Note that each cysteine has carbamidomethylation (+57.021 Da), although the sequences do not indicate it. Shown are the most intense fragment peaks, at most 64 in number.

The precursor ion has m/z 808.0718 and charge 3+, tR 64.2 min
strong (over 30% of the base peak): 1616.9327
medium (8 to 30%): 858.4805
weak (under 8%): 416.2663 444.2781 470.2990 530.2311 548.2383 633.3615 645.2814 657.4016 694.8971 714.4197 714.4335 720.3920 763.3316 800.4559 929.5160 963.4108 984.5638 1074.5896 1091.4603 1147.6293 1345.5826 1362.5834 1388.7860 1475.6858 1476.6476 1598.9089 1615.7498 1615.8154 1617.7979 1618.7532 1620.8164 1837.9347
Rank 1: TMSEVSGAAEQTSTLAGSGQLGLAR (0.90)
PTMs: none
Elemental formula: C98H168N30O39S
Observed mass: 2421.194 Da
Residues whose order the peaks leave open: T1-V5, S6-A8, A9-E10, T12-L15, G17-S18, Q20-L21, G22-R25
Identified fragments:
y(9) 858.48
b(5) 548.24
y(10) 929.52
b(15)-H2O 1475.69
b(8) 763.33
y(7) 714.42
b(14)-H2O 1362.58
y(4) 416.27
b(5)-H2O 530.23
b(11) 1091.46
y(6) 657.40
b(10) 963.41
b(15)-NH3 1476.65

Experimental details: The proteins underwent trypsin digestion. The data come from timsTOF HT.